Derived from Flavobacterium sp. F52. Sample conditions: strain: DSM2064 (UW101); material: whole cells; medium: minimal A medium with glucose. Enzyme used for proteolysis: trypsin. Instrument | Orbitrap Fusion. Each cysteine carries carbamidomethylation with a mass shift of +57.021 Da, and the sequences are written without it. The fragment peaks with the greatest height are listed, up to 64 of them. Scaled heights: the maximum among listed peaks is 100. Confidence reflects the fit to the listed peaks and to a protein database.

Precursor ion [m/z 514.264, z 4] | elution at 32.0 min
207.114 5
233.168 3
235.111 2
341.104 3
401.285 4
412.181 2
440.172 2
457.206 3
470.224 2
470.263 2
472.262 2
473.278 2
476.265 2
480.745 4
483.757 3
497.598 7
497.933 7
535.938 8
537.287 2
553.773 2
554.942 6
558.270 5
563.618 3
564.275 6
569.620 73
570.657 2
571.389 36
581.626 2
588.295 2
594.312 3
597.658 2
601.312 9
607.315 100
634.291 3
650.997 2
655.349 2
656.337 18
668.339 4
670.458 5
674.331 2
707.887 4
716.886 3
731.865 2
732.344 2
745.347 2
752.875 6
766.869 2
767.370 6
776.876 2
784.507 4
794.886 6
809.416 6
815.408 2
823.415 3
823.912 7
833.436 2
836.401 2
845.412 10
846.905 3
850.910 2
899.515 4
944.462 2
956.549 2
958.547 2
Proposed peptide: SFITDRFNLSDRENAIR
Certainty: 0.95
Runners-up: none close
Chemical formula: C88H140N28O29
Theoretical neutral mass: 2053.0341 Da
Share of listed intensity explained: 58%
Bonds covered: 9 of 16
Observed mass: 2053.027 Da
Annotation:
| m/z | ion |
|---|---|
| 473.278 | y4 |
| 480.745 | y8++ |
| 537.287 | y9++ |
| 594.312 | y10++ |
| 497.598 | y12+++ |
| 535.938 | y13+++ |
| 569.620 | y14+++ |
| 607.315 | y15+++ |
| 656.337 | y16+++ |
| 235.111 | b2 |
| 564.275 | b5 |
| 794.886 | y13-NH3++ |
| 845.412 | y14-NH3++ |
| 207.114 | a2 |
| 497.933 | y12+++ 13C |